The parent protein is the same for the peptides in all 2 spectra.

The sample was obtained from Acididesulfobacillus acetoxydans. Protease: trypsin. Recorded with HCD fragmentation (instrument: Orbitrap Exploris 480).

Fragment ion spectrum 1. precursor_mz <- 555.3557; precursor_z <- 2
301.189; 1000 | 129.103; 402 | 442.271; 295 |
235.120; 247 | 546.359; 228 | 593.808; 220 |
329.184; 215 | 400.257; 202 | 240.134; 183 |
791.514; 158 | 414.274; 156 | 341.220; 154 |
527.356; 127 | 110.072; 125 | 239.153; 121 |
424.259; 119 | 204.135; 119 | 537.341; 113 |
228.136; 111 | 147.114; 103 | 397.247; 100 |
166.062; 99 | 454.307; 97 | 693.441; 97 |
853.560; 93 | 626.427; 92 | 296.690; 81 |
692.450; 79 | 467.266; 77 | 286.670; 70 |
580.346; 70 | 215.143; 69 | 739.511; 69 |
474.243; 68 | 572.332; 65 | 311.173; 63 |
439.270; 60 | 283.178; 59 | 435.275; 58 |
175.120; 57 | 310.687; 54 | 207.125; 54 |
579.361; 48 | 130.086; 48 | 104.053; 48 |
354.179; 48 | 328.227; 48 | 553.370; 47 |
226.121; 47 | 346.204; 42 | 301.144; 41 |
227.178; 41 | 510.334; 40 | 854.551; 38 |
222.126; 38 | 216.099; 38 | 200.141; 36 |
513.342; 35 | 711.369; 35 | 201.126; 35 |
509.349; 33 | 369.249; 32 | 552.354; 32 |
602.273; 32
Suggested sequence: QKNILIVPGK (probable, 90%)
Identified fragments: y1-18 at 129.10 | y1-17 at 130.09 | y1 at 147.11 | int(NI-28) at 200.14 | y2 at 204.14 | int(IL) at 227.18 | int(NI) at 228.14 | b2-18 at 239.15 | b2-17 at 240.13 | y3-18 at 283.18 | y3 at 301.19 | int(NIL) at 341.22 | b3-17 at 354.18 | y4 at 400.26 | int(NILI) at 454.31 | b4-17 at 467.27 | y5 at 513.34 | p-18^2 at 546.36 | b5-18 at 579.36 | b5-17 at 580.35 | y6 at 626.43 | b6-18 at 692.45 | y7 at 739.51 | b7-18 at 791.51 | y8 at 853.56

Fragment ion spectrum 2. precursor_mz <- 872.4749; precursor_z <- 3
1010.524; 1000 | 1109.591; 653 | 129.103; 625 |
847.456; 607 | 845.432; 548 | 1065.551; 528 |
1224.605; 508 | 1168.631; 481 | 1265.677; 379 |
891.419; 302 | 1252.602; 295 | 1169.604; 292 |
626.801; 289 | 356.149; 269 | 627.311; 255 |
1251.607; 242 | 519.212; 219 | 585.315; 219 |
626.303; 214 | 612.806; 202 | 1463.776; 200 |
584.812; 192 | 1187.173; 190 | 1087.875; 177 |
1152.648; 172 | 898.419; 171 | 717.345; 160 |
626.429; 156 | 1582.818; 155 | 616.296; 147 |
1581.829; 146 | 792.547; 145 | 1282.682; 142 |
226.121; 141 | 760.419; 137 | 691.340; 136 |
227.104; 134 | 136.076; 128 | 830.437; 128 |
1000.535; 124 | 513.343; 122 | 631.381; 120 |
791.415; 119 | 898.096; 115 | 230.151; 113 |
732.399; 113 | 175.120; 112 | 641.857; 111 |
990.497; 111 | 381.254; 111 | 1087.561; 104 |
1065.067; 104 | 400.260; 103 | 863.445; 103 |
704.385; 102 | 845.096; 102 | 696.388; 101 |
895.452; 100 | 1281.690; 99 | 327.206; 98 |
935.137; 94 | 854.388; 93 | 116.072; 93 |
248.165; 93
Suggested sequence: TKAVLINSPNNPTGVVYSEETILR (secure, 99%)
Identified fragments: Y immonium at 136.08 | y1 at 175.12 | b2 at 230.15 | b5-18^2 at 248.17 | b4 at 400.26 | b5 at 513.34 | b6 at 626.43 | y5 at 631.38 | b14^2 at 704.39 | y13^2 at 732.40 | y6 at 760.42 | y7-17 at 830.44 | y7 at 847.46 | y8 at 1010.52 | y9 at 1109.59 | b11 at 1152.65 | y11 at 1265.68 | y13 at 1463.78

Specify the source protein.
Aminotransferase (DEACI_0575, A0A8S0WNT7).

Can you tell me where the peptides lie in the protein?
TKAVLINSPNNPTGVVYSEETILR (170-193), QKNILIVPGK (351-360).

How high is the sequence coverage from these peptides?
A total of 34 of 394 residues (9%).